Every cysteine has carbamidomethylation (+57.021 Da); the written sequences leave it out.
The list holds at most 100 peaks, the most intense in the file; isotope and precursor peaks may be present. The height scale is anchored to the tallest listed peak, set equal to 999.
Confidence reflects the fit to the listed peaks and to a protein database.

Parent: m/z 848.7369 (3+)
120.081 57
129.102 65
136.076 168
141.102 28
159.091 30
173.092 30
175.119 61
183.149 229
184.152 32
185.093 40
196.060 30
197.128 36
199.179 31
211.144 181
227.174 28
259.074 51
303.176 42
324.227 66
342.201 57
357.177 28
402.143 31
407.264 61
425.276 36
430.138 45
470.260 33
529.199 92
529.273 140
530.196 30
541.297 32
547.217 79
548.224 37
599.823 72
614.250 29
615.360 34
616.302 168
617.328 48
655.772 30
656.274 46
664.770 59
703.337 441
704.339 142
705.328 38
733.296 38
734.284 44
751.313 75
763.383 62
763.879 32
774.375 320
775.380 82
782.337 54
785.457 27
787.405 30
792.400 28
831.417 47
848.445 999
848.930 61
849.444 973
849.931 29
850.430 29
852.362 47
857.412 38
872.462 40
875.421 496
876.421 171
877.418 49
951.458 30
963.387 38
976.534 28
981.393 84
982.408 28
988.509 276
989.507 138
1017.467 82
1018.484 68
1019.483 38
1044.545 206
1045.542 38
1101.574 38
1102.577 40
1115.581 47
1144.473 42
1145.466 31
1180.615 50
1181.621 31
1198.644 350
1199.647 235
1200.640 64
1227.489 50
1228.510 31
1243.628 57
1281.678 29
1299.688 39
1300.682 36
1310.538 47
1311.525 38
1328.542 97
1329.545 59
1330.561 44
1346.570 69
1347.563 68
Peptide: EM(+15.99)GNVGFTEYTTPILTASSPEGAR
Estimated probability: 0.99
Molecular formula: C109H170N28O40S; Share of listed intensity explained: 58%; Cleavages seen: 16 of 23; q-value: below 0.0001; Neutral mass: 2543.189 Da; Order not fixed by the main ion series: E1-V5, G6-F7, P20-E21, G22-A23
Assigned peaks:
875.421 → y_9
703.337 → y_7
1198.644 → y_12
774.375 → y_8
988.509 → y_10
1199.647 → y_12 isotope
183.149 → int(PI-CO)
211.144 → int(PI)
876.421 → y_9 isotope
136.076 → immonium Y
616.302 → y_6
704.339 → y_7 isotope
529.273 → y_5
989.507 → y_10 isotope
1328.542 → b_12-H2O
529.199 → b_5-H2O
981.393 → b_9
775.380 → y_8 isotope
547.217 → b_5
751.313 → b_7
599.823 → y_12^2+
1346.570 → b_12
1347.563 → b_12 isotope
324.227 → int(PIL)
175.119 → y_1
1329.545 → b_12-H2O isotope
120.081 → immonium F
259.074 → b_2-H2O
1180.615 → y_12-H2O
1227.489 → b_11-H2O
877.418 → y_9 2nd isotope
852.362 → b_8
430.138 → b_4-H2O
734.284 → b_7-NH3
1144.473 → b_10
303.176 → y_3
185.093 → int(SP)
1102.577 → y_11 isotope
1299.688 → y_13
733.296 → b_7-H2O
963.387 → b_9-H2O
857.412 → y_9-H2O
1101.574 → y_11
548.224 → b_5 isotope
425.276 → int(TPIL)
1300.682 → y_13 isotope
184.152 → int(PI-CO) isotope
1181.621 → y_12-H2O isotope
199.179 → int(IL-CO)
1145.466 → b_10 isotope
173.092 → int(TA)
530.196 → b_5-NH3
1281.678 → y_13-H2O
227.174 → int(IL)

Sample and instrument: Peptides were generated by digestion with trypsin. Instrument: Orbitrap Exploris 480; fragmentation: HCD.